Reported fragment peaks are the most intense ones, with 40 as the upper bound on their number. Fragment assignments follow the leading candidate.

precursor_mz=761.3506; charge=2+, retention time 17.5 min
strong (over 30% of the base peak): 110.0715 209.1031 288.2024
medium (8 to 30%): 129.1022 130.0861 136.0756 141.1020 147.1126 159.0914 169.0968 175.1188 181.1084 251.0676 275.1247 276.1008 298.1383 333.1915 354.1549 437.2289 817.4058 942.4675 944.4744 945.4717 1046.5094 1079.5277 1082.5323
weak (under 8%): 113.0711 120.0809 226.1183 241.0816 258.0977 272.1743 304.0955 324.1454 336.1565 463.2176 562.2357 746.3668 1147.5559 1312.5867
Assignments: 175.1188 [y(1)]; 746.3668 [y(6)]; 817.4058 [y(7)]; 1046.5094 [y(9)]; 1147.5559 [y(10)]
Best hit: MDQTTQAALEEER
Reliability: 90%
PTMs: none
Formula: C60H100N18O26S
Theoretical neutral mass: 1520.6777 Da
Observed mass: 1520.687 Da
Cleavage: one end was not made by the enzyme
Order not fixed by the main ion series: M1-Q3, T5-Q6, A8-E12

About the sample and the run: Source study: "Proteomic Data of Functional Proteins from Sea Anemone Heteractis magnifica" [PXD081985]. Experimental condition: organism: Heteractis magnifica; material: tentacle tissue. Proteolysis: trypsin. Instrument: Q Exactive (fragmentation by HCD).